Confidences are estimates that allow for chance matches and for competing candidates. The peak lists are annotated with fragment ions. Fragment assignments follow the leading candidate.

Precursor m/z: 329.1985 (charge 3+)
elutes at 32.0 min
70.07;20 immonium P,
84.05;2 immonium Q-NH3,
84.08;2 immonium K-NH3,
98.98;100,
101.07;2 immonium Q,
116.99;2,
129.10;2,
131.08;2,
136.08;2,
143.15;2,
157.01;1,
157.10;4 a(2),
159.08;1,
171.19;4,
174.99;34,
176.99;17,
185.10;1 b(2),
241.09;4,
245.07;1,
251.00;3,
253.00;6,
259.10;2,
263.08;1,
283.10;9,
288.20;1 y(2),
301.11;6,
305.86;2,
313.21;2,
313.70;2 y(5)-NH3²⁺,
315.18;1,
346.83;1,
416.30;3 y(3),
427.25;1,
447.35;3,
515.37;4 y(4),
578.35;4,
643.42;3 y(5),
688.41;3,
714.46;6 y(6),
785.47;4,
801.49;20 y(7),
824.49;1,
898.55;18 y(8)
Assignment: SPSAQVKRL
How sure: secure
Alternative assignments: nothing close
PTMs: none | Precursor mass error: +2.1 ppm | Backbone bonds with an ion: 7 of 8 | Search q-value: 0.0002 | Measured neutral mass: 984.574 Da | Order taken from the database: R8-L9

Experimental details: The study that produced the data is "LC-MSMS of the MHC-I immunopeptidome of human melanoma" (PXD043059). The sample analysed here came from Homo sapiens. Conditions of this sample: extract: MHC class I immunoprecipitated peptides. These peptides were analyzed without prior protease digestion. MS/MS acquired on orbitrap.